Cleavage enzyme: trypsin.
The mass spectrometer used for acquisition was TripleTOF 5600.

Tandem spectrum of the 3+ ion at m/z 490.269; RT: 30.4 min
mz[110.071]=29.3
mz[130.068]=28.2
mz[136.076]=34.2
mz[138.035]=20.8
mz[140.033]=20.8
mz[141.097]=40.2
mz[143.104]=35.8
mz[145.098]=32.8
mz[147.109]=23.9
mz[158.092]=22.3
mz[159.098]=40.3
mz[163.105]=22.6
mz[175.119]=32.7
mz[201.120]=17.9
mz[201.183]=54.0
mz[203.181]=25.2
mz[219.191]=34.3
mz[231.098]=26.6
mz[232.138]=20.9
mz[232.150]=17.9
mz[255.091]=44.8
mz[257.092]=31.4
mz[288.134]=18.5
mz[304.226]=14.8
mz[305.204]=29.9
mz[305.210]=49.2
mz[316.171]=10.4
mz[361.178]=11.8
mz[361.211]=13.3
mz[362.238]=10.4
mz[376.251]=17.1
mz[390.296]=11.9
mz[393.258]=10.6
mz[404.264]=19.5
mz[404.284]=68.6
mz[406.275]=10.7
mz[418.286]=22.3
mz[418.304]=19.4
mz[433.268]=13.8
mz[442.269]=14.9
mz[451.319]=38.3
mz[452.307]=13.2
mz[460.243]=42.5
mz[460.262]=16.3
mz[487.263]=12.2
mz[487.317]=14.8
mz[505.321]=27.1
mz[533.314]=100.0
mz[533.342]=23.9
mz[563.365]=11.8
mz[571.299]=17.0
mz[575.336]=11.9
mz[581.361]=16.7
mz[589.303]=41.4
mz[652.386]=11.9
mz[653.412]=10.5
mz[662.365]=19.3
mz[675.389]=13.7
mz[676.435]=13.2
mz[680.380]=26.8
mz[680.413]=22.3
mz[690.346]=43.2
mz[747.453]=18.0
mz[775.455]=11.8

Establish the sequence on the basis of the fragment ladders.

Precursor m/z 490.269 at 3+ works out to 1467.785 Da neutral mass.

y series read C-terminus first; origin at water plus a proton (19.018):
y1 175.119: +156.101 = R
y2 232.138: +57.019 = G
y3 361.178: +129.040 = E
y4 460.243: +99.065 = V
y5 589.303: +129.060 = E
y6 690.346: +101.043 = T
What remains between the final y ion and the whole peptide (MH+)? 778.45 = a gap of unknown composition

Take a proton (1.007) as the start and read the b series from the N-terminus:
b1 404.284: +403.277 = V with the terminal +304.21
b2 533.314: +129.030 = E
b3 680.380: +147.066 = F

Between the cleavages of b 680.380 and y 690.346, by the precursor mass: 99.07 = V

(+304.21)-VEFVTEVEGR, calculated mass 1467.788 Da, is the peptide that was matched.

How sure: 99%
What each peak is: y(1)-NH3 158.092 | y(1) 175.119 | y(2) 232.138 | intact tag 305.210 | y(3) 361.178 | b(1) 404.284 | y(4) 460.243 | a(2) 505.321 | b(2) 533.314 | y(5) 589.303 | a(3) 652.386 | b(3)-H2O 662.365 | b(3) 680.380 | y(6) 690.346